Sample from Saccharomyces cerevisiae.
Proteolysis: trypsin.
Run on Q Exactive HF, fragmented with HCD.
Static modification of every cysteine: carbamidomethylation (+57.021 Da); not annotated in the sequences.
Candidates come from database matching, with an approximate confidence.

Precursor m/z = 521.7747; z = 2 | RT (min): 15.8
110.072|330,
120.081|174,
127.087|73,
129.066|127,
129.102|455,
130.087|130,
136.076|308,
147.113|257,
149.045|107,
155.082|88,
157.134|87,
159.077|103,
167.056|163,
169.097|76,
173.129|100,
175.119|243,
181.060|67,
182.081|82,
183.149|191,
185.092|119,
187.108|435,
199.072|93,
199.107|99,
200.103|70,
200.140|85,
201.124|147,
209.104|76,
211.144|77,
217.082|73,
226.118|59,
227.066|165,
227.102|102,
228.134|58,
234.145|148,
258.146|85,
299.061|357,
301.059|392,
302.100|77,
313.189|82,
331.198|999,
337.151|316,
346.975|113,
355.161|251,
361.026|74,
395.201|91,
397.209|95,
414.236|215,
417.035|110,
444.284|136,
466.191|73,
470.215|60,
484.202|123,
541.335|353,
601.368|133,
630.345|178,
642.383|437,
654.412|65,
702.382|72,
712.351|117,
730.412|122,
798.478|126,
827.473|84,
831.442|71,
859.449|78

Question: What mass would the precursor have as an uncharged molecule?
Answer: From (m/z − 1.00728) × 2 we get 1041.535 Da.

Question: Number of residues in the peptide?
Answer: Residues: 10.

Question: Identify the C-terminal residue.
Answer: K, that is, lysine.

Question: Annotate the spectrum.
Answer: y1-H2O at 129.102, y1-NH3 at 130.087, y1 at 147.113, a2 at 217.082, b2-H2O at 227.066, y2 at 234.145, int(GVT) at 258.146, b3 at 302.100, y3-H2O at 313.189, y3 at 331.198, y4 at 444.284, b5-H2O at 484.202, y5 at 541.335, y6 at 642.383, b7 at 712.351, y8 at 798.478

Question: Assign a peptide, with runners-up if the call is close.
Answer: EDGVTPLPSK
Estimated confidence: confident
Lower-ranked matches: nothing close